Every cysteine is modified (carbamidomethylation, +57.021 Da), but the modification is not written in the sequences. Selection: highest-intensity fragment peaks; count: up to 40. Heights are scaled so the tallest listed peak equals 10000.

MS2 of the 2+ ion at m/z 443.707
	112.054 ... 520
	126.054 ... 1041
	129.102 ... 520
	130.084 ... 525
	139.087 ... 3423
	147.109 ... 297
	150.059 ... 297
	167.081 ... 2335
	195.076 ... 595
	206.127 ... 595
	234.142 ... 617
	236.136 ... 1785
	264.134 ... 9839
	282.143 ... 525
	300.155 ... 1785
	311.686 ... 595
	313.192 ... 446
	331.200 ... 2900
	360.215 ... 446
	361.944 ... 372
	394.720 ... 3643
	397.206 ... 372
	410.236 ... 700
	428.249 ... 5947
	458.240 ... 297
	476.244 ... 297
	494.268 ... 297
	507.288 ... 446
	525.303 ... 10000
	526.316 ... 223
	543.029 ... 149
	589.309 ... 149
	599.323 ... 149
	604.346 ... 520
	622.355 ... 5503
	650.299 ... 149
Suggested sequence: S[Phospho]PPPPPSK, very high
Elemental formula: C37H60N9O14P
Calculated mass: 885.3997 Da
Matched intensity: 79%
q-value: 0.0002
Peak labels:
129.102: y1-H2O
130.084: y1-NH3
167.081: b2-H3PO4
234.142: y2
264.134: b3-H3PO4
282.143: int(PPS)
311.686: y6 2+
313.192: y3-H2O
331.200: y3
360.215: y7 2+
394.720: parent-H3PO4 2+
410.236: y4-H2O
428.249: y4
458.240: b5-H3PO4
507.288: y5-H2O
525.303: y5
604.346: y6-H2O
622.355: y6

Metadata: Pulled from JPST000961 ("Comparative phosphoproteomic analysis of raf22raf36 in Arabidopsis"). Species: Arabidopsis thaliana. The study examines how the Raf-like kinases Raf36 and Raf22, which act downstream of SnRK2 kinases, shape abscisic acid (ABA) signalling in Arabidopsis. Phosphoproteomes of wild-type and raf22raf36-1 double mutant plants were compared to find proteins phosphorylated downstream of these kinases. Digestion of the proteins employed trypsin. The experiment used TripleTOF 5600 as its mass spectrometer.